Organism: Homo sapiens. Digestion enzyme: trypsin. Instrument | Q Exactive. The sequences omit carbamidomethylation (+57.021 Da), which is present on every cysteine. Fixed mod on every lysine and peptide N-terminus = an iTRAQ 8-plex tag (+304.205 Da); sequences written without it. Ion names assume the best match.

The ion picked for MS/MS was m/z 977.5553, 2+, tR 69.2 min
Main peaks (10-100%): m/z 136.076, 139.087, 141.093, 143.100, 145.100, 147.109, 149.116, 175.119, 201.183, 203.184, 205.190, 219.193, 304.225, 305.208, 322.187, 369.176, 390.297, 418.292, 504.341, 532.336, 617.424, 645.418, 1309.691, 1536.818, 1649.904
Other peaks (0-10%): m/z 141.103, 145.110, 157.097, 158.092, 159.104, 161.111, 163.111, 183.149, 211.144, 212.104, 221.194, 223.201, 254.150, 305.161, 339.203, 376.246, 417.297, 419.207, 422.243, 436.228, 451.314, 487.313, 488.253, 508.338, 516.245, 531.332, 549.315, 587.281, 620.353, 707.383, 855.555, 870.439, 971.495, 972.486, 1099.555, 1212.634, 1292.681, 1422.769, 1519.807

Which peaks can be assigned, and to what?
175.12 = y1 +R; 322.19 = y2 +F; 436.23 = y3 +N; 549.32 = y4 +L; 620.35 = y5 +A; 707.38 = y6 +S; 870.44 = y7 +Y; 971.50 = y8 +T; 1099.56 = y9 +Q; 1212.63 = y10 +I; 1309.69 = y11 +P; 1422.77 = y12 +L; 1536.82 = y13 +N; 418.29 = b1 +I; 532.34 = b2 +N; 645.42 = b3 +L; 855.56 = b5 +PI; 158.09 = y1-NH3; 305.16 = y2-NH3; 419.21 = y3-NH3; 1292.68 = y11-NH3; 1519.81 = y13-NH3; 390.30 = a1; 504.34 = a2; 617.42 = a3; 183.15 = internal LP-CO; 211.14 = internal LP; 339.20 = internal PIQ; 136.08 = immonium Y

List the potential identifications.
INLPIQTYSALNFR
Reliability: confident
Other candidates: none close

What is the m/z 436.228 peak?
m/z 436.228, ion y3, the last 3 residues (NFR), charge 1+.

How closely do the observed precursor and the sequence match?
m/z (calc) = 977.5568; error = -1.5 ppm.

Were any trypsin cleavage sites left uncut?
Missed sites: 0.

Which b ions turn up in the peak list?
b1, b2, b3 and b5.